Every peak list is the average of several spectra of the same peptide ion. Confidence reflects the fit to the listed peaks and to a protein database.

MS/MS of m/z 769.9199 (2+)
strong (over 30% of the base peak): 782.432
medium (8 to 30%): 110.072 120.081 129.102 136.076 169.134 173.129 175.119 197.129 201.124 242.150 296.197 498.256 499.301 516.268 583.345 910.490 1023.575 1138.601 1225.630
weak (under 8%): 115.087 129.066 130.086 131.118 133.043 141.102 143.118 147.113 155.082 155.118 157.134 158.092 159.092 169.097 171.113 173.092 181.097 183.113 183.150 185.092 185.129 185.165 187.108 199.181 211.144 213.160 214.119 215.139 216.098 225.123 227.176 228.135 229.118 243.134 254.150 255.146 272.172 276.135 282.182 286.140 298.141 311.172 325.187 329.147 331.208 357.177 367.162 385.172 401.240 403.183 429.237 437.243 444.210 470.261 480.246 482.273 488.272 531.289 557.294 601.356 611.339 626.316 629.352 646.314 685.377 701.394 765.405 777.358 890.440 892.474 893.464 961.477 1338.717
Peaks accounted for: {"175.119": "y1 +R", "331.208": "y3 +GV", "499.301": "y5 +PA", "685.377": "y6 +W", "782.432": "y7 +P", "910.490": "y8 +Q", "1023.575": "y9 +L", "1138.601": "y10 +D", "1225.630": "y11 +S", "1338.717": "y12 +L", "201.124": "b2 +LS", "401.240": "b4 +LS", "516.268": "b5 +D", "629.352": "b6 +L", "158.092": "y1-NH3", "482.273": "y5-NH3", "765.405": "y7-NH3", "893.464": "y8-NH3", "183.113": "b2-H2O", "296.197": "b3-H2O", "498.256": "b5-H2O", "611.339": "b6-H2O", "173.129": "a2", "488.272": "a5", "601.356": "a6", "129.066": "internal AG", "141.102": "internal PA-CO", "169.097": "internal PA", "228.135": "internal AGV", "229.118": "internal DL", "242.150": "internal LQ", "325.187": "internal PAGV", "357.177": "internal DLQ", "403.183": "internal SLSD", "429.237": "internal LSDL", "444.210": "internal SDLQ", "159.092": "W immonium"}
Peptide call: LSLSDLQPWPAGVR (confident, 99%)
Mods: none; Formula: C70H111N19O20; Explained intensity: 52%; Protein match: L-2-hydroxyglutarate dehydrogenase (lhgD, P37339); Location: 333-346; Order not shown by the fragments: L1-S2, P10-A11, G12-V13

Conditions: Sample organism: Escherichia coli. Method used for fragmentation: HCD.